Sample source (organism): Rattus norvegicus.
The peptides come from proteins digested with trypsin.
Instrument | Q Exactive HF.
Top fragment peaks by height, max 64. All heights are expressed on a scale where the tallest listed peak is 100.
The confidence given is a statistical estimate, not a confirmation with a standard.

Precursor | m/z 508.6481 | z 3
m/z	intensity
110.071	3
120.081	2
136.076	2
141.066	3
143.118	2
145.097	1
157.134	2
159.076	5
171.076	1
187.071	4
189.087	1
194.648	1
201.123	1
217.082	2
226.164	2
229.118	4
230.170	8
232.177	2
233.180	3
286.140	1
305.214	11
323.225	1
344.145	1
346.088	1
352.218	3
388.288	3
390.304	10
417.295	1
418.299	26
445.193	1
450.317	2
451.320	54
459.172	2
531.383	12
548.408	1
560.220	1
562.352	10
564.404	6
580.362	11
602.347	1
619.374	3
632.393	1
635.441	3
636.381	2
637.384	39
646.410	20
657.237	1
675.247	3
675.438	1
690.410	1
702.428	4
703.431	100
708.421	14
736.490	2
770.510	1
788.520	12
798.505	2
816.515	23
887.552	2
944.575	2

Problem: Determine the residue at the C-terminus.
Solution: Lysine, written K.

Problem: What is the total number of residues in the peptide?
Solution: A total of 9 residues.

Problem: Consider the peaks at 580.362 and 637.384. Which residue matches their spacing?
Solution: Peak-to-peak difference 57.022; matches glycine (G), residue mass 57.021.

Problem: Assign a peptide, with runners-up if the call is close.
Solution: [TMTpro]-IIDGLAGEK[TMTpro] [almost certain]

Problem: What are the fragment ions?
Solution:
m/z 451.320: y1
m/z 226.164: y1++
m/z 580.362: y2
m/z 637.384: y3
m/z 708.421: y4
m/z 418.299: b1
m/z 531.383: b2
m/z 646.410: b3
m/z 703.431: b4
m/z 816.515: b5
m/z 887.552: b6
m/z 944.575: b7
m/z 562.352: y2-H2O
m/z 619.374: y3-H2O
m/z 690.410: y4-H2O
m/z 798.505: b5-H2O
m/z 390.304: a1
m/z 675.438: a4
m/z 788.520: a5
m/z 159.076: int. GE-CO
m/z 187.071: int. GE
m/z 201.123: int. ID-CO
m/z 229.118: int. ID
m/z 286.140: int. IDG
m/z 305.214: whole tag

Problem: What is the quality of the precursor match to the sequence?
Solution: +0.6 ppm, based on a calculated m/z of 508.6478.

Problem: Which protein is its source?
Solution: von Willebrand factor A domain-containing protein 8 (Vwa8, A0A0G2K3W1), residues 1684 to 1692.

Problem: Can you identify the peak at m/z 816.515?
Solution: The peak at m/z 816.515 comes from b5, that is, the first 5 residues (IIDGL), charge 1+.